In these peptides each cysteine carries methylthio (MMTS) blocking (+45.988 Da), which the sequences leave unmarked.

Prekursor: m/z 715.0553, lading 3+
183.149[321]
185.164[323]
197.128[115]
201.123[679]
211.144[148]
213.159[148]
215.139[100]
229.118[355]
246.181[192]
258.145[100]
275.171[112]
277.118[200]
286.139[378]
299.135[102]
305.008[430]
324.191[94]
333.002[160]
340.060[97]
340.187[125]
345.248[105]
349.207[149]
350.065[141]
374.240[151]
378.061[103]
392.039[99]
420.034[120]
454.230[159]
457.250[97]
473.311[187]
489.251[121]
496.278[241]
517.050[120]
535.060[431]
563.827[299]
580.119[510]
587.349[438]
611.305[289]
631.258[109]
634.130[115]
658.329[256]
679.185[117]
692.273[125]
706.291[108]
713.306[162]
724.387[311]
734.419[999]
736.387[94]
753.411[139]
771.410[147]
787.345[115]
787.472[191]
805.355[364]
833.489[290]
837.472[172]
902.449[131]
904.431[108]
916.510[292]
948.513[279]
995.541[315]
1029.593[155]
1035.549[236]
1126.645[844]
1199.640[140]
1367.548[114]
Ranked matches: {"VICASEVGVIPIENSLVVQK": 0.98}
Theoretical neutral mass: 2142.1428 Da
Precursor mass error: +0.6 ppm
Share of listed intensity explained: 29%
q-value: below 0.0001
From protein: Glutamate synthase [NADH] (GLT1, Q12680)
Position in protein: 422-441
Neutral mass: 2142.144 Da
Interpreted peaks: 185.164: a2, 213.159: b2, 258.145: y2-17, 275.171: y2, 286.139: int(EVG), 340.187: int(PIE), 374.240: y3, 454.230: int(PIEN), 473.311: y4, 563.827: y10^2+, 631.258: b6-18, 787.345: b8-18, 787.472: y7, 805.355: b8, 904.431: b9, 916.510: y8, 1029.593: y9, 1126.645: y10

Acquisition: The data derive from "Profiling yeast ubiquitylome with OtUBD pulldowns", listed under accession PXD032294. The sample was sourced from Saccharomyces cerevisiae. Digested with trypsin. Instrument | Q Exactive.